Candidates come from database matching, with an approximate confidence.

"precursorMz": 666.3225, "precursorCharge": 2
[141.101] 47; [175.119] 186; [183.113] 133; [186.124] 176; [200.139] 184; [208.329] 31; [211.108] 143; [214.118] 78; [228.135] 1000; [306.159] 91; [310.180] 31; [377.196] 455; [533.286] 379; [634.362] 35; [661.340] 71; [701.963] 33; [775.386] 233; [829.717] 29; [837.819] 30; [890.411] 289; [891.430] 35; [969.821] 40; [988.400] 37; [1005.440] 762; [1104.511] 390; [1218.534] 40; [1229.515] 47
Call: LNVDDNQGVAMR - very strong
Mods: none
Bond coverage: 9 of 11
Neutral mass: 1330.630 Da
Annotated peaks:
175.119	y1
306.159	y2
377.196	y3
533.286	y5
661.340	y6
775.386	y7
890.411	y8
1005.440	y9
1104.511	y10
228.135	b2
211.108	b2-17
310.180	b3-17
200.139	a2
186.124	int(NV-28)
214.118	int(NV)

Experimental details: This sample is of Nitrososphaera viennensis EN76 origin. The digest was prepared with trypsin. Data acquired on Q Exactive Plus. The peak lists were processed by MaxQuant, which moves fragments of known charge to their 1+ m/z.